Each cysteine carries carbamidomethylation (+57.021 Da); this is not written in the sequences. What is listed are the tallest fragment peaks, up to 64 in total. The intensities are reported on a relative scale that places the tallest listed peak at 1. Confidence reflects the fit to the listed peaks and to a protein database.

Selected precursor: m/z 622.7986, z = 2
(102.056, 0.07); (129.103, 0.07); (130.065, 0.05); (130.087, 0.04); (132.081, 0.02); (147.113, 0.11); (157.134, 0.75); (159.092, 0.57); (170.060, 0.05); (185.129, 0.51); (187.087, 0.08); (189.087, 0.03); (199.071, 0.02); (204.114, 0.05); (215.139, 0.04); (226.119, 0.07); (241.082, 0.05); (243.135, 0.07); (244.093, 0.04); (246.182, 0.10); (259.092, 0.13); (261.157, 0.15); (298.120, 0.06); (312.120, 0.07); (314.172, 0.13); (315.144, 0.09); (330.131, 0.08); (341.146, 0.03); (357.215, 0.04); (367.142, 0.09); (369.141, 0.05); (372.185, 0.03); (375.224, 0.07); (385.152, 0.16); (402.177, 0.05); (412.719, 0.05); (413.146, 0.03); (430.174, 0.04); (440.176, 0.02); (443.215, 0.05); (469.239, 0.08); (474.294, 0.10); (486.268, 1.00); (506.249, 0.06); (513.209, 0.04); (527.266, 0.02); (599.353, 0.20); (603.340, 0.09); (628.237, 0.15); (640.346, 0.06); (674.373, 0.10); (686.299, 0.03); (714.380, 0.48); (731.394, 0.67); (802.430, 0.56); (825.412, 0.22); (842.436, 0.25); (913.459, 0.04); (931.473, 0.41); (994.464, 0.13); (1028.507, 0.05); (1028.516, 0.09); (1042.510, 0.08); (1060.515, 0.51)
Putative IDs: {"ESWQDLPQNK": "very strong, 99%"}
Formula: C54H81N15O19 | Mass error: -0.5 ppm | Share of listed intensity explained: 41% | Backbone bonds with an ion: 7 of 9 | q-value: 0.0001 | From protein: Glucose-6-phosphate 1-dehydrogenase (zwf, Q8XCJ6) | Position in protein: 362-371 | Taxon: Escherichia coli | Measured neutral mass: 1243.583 Da
What each peak is:
(102.056, 0.07) a1; (129.103, 0.07) y1-H2O; (130.065, 0.05) unknown; (130.087, 0.04) y1-NH3; (132.081, 0.02) unknown; (147.113, 0.11) y1; (157.134, 0.75) unknown; (159.092, 0.57) imm W; (170.060, 0.05) unknown; (185.129, 0.51) unknown; (187.087, 0.08) unknown; (189.087, 0.03) a2; (199.071, 0.02) b2-H2O; (204.114, 0.05) unknown; (215.139, 0.04) unknown; (226.119, 0.07) unknown; (241.082, 0.05) unknown; (243.135, 0.07) unknown; (244.093, 0.04) unknown; (246.182, 0.10) unknown; (259.092, 0.13) unknown; (261.157, 0.15) y2; (298.120, 0.06) unknown; (312.120, 0.07) unknown; (314.172, 0.13) unknown; (315.144, 0.09) unknown; (330.131, 0.08) unknown; (341.146, 0.03) unknown; (357.215, 0.04) unknown; (367.142, 0.09) unknown; (369.141, 0.05) unknown; (372.185, 0.03) y3-NH3; (375.224, 0.07) unknown; (385.152, 0.16) b3-H2O; (402.177, 0.05) int. SWQ; (412.719, 0.05) y7-H2O^2; (413.146, 0.03) unknown; (430.174, 0.04) int. WQD; (440.176, 0.02) unknown; (443.215, 0.05) unknown; (469.239, 0.08) y4-NH3; (474.294, 0.10) unknown; (486.268, 1.00) y4; (506.249, 0.06) y8-NH3^2; (513.209, 0.04) b4-H2O; (527.266, 0.02) unknown; (599.353, 0.20) y5; (603.340, 0.09) unknown; (628.237, 0.15) b5-H2O; (640.346, 0.06) unknown; (674.373, 0.10) unknown; (686.299, 0.03) unknown; (714.380, 0.48) y6; (731.394, 0.67) unknown; (802.430, 0.56) unknown; (825.412, 0.22) y7-NH3; (842.436, 0.25) y7; (913.459, 0.04) unknown; (931.473, 0.41) unknown; (994.464, 0.13) unknown; (1028.507, 0.05) unknown; (1028.516, 0.09) y8; (1042.510, 0.08) unknown; (1060.515, 0.51) unknown

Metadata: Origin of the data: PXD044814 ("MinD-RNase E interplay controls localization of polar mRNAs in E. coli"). The sample was taken from Escherichia coli. The sample: strain: chi1488 (minicell-producing); material: minicells (cell poles); extract: anti-GFP pull-down of MS2-GFP-bound RNA, on-bead tryptic digest. Digested with trypsin. Data acquired on Q Exactive Plus. Where isotope peaks gave a fragment's charge, it was converted to its singly charged m/z.